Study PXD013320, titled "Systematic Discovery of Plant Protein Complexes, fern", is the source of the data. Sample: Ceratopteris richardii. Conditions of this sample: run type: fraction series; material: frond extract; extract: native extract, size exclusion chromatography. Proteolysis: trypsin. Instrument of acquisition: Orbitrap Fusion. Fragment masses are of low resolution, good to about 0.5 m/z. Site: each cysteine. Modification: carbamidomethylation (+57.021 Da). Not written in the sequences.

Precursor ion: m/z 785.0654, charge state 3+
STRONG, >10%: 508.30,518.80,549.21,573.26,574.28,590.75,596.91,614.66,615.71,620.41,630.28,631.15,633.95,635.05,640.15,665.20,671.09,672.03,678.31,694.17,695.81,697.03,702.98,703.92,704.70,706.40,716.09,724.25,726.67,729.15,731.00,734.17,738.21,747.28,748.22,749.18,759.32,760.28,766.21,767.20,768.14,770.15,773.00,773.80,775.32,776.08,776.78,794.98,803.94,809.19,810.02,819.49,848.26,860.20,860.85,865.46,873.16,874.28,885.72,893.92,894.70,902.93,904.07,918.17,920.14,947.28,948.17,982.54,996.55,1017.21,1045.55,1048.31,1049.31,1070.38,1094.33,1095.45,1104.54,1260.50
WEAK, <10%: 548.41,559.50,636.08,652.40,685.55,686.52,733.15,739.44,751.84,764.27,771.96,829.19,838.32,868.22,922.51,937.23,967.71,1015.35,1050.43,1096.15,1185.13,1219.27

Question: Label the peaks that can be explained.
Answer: 747.28: y6, 860.20: y7, 947.28: y8, 1094.33: y9, 767.20: y12++, 706.40: b6, 630.28: b10++, 703.92: b11++, 803.94: b13++, 918.17: b15++, 982.54: b16++, 748.22: y6 isotope, 948.17: y8 isotope

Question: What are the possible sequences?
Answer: RPNQPINYYLFSLIDEDQK [99%]

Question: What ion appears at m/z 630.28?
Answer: The peak at m/z 630.28 comes from b10++, that is, the first 10 residues (RPNQPINYYL), charge 2+.

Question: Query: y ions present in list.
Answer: y6, y7, y8, y9 and y12.

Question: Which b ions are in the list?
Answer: b6, b10, b11, b13, b15 and b16.